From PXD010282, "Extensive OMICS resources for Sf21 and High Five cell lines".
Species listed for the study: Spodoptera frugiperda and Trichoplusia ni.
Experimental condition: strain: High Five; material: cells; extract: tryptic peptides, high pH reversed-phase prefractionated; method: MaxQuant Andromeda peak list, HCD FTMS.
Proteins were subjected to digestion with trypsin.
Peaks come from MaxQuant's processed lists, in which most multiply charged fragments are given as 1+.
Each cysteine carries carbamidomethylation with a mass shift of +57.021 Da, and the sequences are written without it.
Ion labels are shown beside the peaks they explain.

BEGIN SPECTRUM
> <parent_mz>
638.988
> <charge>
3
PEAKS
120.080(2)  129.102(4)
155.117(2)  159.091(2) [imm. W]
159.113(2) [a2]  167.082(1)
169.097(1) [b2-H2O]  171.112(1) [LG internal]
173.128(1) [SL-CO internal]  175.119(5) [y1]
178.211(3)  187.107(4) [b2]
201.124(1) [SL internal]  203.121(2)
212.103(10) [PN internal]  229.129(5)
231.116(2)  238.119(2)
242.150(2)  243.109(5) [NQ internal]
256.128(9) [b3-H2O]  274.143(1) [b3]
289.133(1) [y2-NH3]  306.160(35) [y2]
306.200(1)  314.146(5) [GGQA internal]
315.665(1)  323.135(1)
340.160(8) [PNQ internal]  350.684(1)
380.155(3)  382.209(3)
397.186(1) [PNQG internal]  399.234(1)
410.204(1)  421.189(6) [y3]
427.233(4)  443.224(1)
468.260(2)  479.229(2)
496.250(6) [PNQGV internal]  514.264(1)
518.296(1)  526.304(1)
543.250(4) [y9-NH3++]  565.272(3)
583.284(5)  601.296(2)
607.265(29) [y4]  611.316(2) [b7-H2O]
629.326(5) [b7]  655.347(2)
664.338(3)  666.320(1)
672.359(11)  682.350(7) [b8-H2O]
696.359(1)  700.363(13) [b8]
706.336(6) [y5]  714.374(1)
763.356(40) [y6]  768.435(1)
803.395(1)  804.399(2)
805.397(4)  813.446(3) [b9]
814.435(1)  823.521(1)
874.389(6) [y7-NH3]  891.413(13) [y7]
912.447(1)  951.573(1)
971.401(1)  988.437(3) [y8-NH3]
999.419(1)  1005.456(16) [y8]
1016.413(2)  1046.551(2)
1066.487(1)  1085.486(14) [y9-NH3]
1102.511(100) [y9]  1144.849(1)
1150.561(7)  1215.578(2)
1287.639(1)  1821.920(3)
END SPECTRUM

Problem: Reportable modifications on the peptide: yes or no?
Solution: The answer is no.

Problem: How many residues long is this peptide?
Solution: Length: 18 residues.

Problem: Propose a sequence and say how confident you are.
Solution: VSSLGGQALPNQGVWDMR [99%]

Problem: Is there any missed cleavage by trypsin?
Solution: Missed cleavages: none.